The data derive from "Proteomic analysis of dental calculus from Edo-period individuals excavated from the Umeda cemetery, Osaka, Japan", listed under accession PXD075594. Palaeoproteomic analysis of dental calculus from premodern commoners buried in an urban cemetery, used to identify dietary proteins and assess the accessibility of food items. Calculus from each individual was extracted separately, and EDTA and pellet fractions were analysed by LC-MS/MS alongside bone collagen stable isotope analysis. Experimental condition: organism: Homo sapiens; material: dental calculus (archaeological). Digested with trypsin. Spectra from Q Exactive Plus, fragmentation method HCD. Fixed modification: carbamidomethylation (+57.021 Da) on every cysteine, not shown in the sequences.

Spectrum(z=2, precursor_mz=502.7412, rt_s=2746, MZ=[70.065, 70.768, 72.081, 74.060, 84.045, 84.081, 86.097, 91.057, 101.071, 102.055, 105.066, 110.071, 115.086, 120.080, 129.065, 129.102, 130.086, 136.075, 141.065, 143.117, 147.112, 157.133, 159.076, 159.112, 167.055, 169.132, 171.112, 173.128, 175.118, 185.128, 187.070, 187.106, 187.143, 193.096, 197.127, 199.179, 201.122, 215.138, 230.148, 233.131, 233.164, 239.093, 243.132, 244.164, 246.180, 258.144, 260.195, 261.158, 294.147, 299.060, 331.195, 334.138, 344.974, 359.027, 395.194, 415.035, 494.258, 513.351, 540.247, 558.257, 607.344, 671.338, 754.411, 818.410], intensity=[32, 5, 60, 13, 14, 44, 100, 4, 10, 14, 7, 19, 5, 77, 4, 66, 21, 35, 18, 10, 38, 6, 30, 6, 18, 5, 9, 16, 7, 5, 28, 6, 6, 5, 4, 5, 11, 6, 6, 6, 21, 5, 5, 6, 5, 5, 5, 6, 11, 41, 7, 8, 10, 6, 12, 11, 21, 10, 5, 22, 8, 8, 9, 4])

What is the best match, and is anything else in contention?
GEFIYTM(ox)K, 99%

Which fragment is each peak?
74.06 [immonium T], 84.05 [immonium E-H2O], 84.08 [immonium K-NH3], 86.10 [immonium L/I], 102.06 [immonium E], 120.08 [immonium F], 129.10 [y1-H2O], 130.09 [y1-NH3], 136.08 [immonium Y], 147.11 [y1], 159.08 [a2], 187.07 [b2], 230.15 [y2-CH4SO], 294.15 [y2], 331.20 [y3-CH4SO], 334.14 [b3], 395.19 [y3], 494.26 [y4-CH4SO], 540.25 [y4-H2O], 558.26 [y4], 607.34 [y5-CH4SO], 671.34 [y5], 754.41 [y6-CH4SO], 818.41 [y6]

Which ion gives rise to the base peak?
That peak, m/z 86.097, is immonium L/I: the immonium ion of leucine or isoleucine.